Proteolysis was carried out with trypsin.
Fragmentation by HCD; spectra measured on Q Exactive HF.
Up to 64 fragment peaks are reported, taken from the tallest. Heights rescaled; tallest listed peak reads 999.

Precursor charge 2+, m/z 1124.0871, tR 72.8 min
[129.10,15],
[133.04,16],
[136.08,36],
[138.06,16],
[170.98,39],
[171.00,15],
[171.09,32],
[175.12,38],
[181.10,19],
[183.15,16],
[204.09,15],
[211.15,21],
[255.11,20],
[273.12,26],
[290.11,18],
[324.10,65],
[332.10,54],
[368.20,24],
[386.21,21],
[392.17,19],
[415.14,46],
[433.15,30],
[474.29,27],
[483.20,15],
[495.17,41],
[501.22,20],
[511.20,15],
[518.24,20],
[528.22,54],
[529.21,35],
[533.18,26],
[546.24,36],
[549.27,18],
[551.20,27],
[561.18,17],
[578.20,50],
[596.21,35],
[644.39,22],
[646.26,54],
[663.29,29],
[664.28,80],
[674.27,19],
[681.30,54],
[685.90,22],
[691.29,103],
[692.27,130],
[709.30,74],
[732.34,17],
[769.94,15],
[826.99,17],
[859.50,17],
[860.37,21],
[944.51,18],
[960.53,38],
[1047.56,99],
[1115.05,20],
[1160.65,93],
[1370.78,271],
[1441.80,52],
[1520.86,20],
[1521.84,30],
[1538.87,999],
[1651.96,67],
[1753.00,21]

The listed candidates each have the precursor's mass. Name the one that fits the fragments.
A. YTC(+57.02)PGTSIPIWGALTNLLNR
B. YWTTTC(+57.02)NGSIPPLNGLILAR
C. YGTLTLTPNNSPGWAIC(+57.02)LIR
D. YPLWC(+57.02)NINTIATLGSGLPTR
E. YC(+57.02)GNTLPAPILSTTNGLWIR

Selected: E, YC(+57.02)GNTLPAPILSTTNGLWIR. b and y ions with a match: 1 for A, 1 for B, 1 for C, 1 for D and 17 for E.

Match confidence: 99%
Identified fragments: 133.04 -> imm. C(cam), 136.08 -> imm. Y, 175.12 -> y1, 183.15 -> internal LP-CO, 211.15 -> internal LP, 255.11 -> internal GNT-H2O, 273.12 -> internal GNT, 324.10 -> b2, 332.10 -> internal C(+57.02)GN, 386.21 -> internal GNTL, 433.15 -> internal C(+57.02)GNT, 474.29 -> y3, 495.17 -> b4, 578.20 -> b5-H2O, 596.21 -> b5, 644.39 -> y5, 681.30 -> a6, 685.90 -> y12²⁺, 691.29 -> b6-H2O, 692.27 -> b6-NH3, 709.30 -> b6, 769.94 -> y14²⁺, 860.37 -> b8-NH3, 960.53 -> y8, 1047.56 -> y9, 1160.65 -> y10, 1370.78 -> y12, 1441.80 -> y13, 1520.86 -> y14-H2O, 1521.84 -> y14-NH3, 1538.87 -> y14, 1651.96 -> y15, 1753.00 -> y16